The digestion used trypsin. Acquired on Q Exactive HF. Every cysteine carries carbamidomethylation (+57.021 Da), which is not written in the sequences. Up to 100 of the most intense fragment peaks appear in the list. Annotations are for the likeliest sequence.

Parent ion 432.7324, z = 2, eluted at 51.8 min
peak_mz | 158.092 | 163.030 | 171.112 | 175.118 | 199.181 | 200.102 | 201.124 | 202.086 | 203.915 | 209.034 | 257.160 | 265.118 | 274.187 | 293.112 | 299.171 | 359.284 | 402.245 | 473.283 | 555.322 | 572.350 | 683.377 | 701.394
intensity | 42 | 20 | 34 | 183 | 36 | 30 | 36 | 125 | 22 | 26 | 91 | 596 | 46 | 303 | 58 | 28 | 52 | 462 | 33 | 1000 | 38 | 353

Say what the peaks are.
175.118 is y1, 274.187 is y2, 402.245 is y3, 473.283 is y4, 572.350 is y5, 701.394 is y6, 293.112 is b2, 158.092 is y1-NH3, 257.160 is y2-NH3, 555.322 is y5-NH3, 683.377 is y6-H2O, 265.118 is a2, 171.112 is int. VA, 200.102 is int. AQ, 299.171 is int. VAQ

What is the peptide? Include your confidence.
YEVAQVR [confident]

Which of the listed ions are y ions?
y1, y2, y3, y4, y5 and y6.

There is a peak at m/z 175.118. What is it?
The m/z 175.118 peak is y1, meaning the last residue (R), charge 1+.